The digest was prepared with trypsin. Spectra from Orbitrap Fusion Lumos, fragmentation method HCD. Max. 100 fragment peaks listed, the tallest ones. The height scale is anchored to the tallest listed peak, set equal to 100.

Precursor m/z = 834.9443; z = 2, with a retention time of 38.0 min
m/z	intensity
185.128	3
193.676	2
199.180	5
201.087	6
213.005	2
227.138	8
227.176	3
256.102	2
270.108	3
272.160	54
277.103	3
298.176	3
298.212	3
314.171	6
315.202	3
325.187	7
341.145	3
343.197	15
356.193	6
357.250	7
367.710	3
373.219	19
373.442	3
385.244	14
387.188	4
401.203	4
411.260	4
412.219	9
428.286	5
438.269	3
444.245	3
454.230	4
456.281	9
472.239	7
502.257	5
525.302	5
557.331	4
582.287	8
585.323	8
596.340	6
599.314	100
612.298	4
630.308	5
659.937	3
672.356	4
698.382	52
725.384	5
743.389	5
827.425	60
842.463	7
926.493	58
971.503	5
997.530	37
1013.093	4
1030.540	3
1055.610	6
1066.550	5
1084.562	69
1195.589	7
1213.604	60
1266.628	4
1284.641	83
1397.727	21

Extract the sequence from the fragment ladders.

A neutral mass of 1667.874 Da follows from the precursor at m/z 834.9443 with charge 2+.

y series, read from the C-terminus, starting from water plus a proton (19.018):
y ion 373.219: +354.201 = residues not identified by this step
y ion 502.257: +129.038 = E
y ion 599.314: +97.057 = P
y ion 698.382: +99.068 = V
y ion 827.425: +129.043 = E
y ion 926.493: +99.068 = V
y ion 997.530: +71.037 = A
y ion 1084.562: +87.032 = S
y ion 1213.604: +129.042 = E
y ion 1284.641: +71.037 = A
y ion 1397.727: +113.086 = L/I
Last y ion to whole peptide (MH+): 271.15 = residues not identified by this step

b series | from N-terminus | start H+ (1.007):
b ion 272.160: +271.153 = residues not identified by this step
b ion 385.244: +113.084 = L/I
b ion 456.281: +71.037 = A
b ion 585.323: +129.042 = E
b ion 672.356: +87.033 = S
b ion 743.389: +71.033 = A
b ion 842.463: +99.074 = V
b ion 971.503: +129.040 = E

Result: <271.153>LAESAVEVPE<354.201>, incomplete where a mass is shown. Any L could be I.

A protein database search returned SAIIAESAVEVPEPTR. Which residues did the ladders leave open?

SAI weighs 271.153, for the gap of 271.153.
PTR weighs 354.202, for the gap of 354.201.
Total: 1667.873 Da calculated, 1667.874 Da from the precursor.

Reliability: 99%
Peaks accounted for:
ion	m/z
int AI	185.128
int II-CO	199.180
int AE	201.087
int II	227.176
b3	272.160
int AII	298.212
int IAE	314.171
y3-NH3	356.193
a4	357.250
y3	373.219
b4	385.244
int ESAV	387.188
int IAES	401.203
a5	428.286
b5-H2O	438.269
b5	456.281
y4	502.257
a6	557.331
y5-NH3	582.287
b6	585.323
y5	599.314
b7	672.356
y6	698.382
b8-H2O	725.384
b8	743.389
y7	827.425
b9	842.463
y8	926.493
b10	971.503
y9	997.530
y10-H2O	1066.550
y10	1084.562
y11-H2O	1195.589
y11	1213.604
y12-H2O	1266.628
y12	1284.641
y13	1397.727